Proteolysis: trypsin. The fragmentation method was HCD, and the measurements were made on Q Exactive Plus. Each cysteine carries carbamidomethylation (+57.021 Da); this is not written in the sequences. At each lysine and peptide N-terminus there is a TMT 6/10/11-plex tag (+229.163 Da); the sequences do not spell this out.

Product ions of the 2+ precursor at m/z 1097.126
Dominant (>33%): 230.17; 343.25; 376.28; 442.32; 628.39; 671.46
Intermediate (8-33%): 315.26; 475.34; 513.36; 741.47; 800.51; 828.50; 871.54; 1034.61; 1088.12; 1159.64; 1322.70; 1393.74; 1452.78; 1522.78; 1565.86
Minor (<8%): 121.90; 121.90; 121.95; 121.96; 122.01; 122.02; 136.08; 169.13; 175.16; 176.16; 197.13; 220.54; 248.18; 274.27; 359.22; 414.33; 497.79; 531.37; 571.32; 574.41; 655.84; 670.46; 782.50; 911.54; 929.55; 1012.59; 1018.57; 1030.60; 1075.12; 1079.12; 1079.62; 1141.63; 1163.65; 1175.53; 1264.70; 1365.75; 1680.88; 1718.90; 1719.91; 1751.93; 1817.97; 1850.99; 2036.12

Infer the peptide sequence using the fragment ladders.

The precursor ion (m/z 1097.126, charge 2+) has a neutral mass of 2192.237 Da.

Start at 19.018 (water plus a proton) and follow the y series from the C-terminus:
y1 376.28: +357.26 = K(+229.16)
y2 475.34: +99.06 = V
y3 574.41: +99.07 = V
y4 671.46: +97.05 = P
y5 800.51: +129.05 = E
y6 871.54: +71.03 = A
y7 1034.61: +163.07 = Y
y8 1163.65: +129.04 = E
y9 1264.70: +101.05 = T
y10 1365.75: +101.05 = T
y11 1452.78: +87.03 = S
y12 1565.86: +113.08 = L/I
y13 1680.88: +115.02 = D
y14 1751.93: +71.05 = A
y15 1850.99: +99.06 = V
Beyond the last y ion, up to the whole peptide (MH+): 342.25 = L/I with the terminal +229.16

From a start of one proton (1.007), the b ions read from the N-terminal end:
b1 343.25: +342.24 = L/I with the terminal +229.16
b2 442.32: +99.07 = V
b3 513.36: +71.04 = A
b4 628.39: +115.03 = D
b5 741.47: +113.08 = L/I
b6 828.50: +87.03 = S
b7 929.55: +101.05 = T
b8 1030.60: +101.05 = T
b9 1159.64: +129.04 = E
b10 1322.70: +163.06 = Y
b11 1393.74: +71.04 = A
b12 1522.78: +129.04 = E
b14 1718.90: +196.12 = possibly P + V
b15 1817.97: +99.07 = V
(MH+ - H2O) less the final b ion: 357.26 = K(+229.16)

Peptide match IVADLSTTEYAEPVVK; calc. mass 2192.235 Da. Note that the steps do not separate L from I.

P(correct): 99%
Peak annotations: y4+ (671.46), b4+ (628.39), y1+ (376.28), b1+ (343.25), tag ion (230.17), b2+ (442.32), y2+ (475.34), b12+ (1522.78), b5+ (741.47), b3+ (513.36), a1+ (315.26), y5+ (800.51), y6+ (871.54), b9+ (1159.64), b6+ (828.50), y7+ (1034.61), precursor-H2O++ (1088.12), y11+ (1452.78), y12+ (1565.86), b11+ (1393.74), b10+ (1322.70), y9+ (1264.70), y8+ (1163.65), b7+ (929.55), y10+ (1365.75), b8+ (1030.60), y15+ (1850.99), b7-H2O+ (911.54), y14+ (1751.93), y13+ (1680.88), b9-H2O+ (1141.63), b8-H2O+ (1012.59), y5-H2O+ (782.50), b15+ (1817.97), internal PV (197.13), a2+ (414.33), imm Y (136.08), b14+ M+1 (1719.91), internal PV-CO (169.13), b14+ (1718.90), y3+ (574.41)